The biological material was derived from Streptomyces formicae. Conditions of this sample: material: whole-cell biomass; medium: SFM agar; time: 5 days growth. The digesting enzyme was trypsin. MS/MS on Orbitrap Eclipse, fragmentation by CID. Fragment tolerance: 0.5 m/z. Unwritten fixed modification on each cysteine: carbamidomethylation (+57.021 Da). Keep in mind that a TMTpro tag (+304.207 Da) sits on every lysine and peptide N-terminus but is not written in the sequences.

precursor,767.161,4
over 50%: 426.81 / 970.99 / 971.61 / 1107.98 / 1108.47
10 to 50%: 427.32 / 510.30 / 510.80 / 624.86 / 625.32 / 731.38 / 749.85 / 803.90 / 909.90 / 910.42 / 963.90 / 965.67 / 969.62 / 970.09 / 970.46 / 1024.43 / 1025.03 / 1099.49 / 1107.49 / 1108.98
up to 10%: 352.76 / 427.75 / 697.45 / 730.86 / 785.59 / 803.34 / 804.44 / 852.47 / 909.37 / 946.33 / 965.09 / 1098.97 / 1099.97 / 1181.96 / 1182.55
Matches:
1. KDPQGNPDYGNHDLSDRPK: leaning, 70%
Neutral mass: 3064.615 Da
Matched peaks: 426.81 -> b2^2, 1107.98 -> y17^2, 909.90 -> y13^2, 510.30 -> y6^2, 731.38 -> b8^2, 749.85 -> b15^3, 624.86 -> b6^2, 1024.43 -> b13^2, 1181.96 -> b16^2, 852.47 -> b2, 803.34 -> y11^2 or b9-H2O^2, 352.76 -> y3^2